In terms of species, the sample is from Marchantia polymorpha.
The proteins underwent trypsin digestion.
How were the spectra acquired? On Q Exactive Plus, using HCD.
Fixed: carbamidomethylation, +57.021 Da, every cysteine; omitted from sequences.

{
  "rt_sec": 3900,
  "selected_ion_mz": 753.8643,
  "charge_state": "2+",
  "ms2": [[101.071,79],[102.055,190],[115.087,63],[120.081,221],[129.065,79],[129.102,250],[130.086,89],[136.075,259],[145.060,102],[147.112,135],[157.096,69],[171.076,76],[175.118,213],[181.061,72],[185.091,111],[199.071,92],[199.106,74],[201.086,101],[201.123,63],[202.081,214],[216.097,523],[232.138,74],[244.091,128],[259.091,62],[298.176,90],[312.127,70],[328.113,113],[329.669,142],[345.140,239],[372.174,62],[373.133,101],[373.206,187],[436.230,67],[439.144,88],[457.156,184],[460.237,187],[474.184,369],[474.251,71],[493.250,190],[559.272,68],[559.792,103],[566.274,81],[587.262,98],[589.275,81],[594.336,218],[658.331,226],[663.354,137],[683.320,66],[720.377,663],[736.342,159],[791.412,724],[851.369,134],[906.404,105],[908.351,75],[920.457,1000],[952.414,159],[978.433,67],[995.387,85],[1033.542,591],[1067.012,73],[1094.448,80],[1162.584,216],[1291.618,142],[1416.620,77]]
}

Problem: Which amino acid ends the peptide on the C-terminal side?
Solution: Arginine (R)

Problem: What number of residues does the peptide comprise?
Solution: 15 amino acid residues.

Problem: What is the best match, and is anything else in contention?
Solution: TNEEIEAGGLGGGFR (confidence 0.99)

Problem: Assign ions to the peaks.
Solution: int. AG-CO 101.071, E immonium 102.055, F immonium 120.081, int. AG 129.065, y1+ 175.118, b2-NH3+ 199.071, int. EA 201.086, b2+ 216.097, int. NE 244.091, int. EE 259.091, b3-NH3+ 328.113, b3+ 345.140, int. EEI 372.174, int. NEE 373.133, y4+ 436.230, b4-NH3+ 457.156, b4+ 474.184, y5+ 493.250, a5+ 559.272, b5+ 587.262, y7+ 663.354, y8+ 720.377, y9+ 791.412, y10+ 920.457, y11+ 1033.542, y12+ 1162.584, y13+ 1291.618

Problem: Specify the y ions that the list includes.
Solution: y1, y4, y5, y7, y8, y9, y10, y11, y12 and y13.

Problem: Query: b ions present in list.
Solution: b2, b3, b4 and b5.

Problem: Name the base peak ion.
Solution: You are looking at y10+ at m/z 920.457, which corresponds to the last 10 residues (EAGGLGGGFR), charge 1+.